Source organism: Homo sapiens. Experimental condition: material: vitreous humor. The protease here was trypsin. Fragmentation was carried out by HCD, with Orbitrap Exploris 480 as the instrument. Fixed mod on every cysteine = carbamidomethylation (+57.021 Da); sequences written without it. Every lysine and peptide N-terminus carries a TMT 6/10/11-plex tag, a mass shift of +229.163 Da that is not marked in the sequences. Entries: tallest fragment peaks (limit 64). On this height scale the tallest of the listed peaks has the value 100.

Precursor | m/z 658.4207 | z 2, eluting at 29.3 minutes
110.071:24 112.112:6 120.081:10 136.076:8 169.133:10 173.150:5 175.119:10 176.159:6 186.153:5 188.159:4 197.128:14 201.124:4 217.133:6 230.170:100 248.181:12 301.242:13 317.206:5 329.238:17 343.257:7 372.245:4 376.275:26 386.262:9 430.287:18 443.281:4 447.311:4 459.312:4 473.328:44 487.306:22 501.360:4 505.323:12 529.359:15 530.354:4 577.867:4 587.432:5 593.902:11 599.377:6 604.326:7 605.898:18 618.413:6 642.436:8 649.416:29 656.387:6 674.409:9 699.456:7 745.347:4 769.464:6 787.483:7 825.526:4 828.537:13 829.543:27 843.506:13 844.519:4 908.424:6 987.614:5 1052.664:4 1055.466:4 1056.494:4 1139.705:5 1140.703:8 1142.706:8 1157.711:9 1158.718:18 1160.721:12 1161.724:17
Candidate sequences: no peptide assigned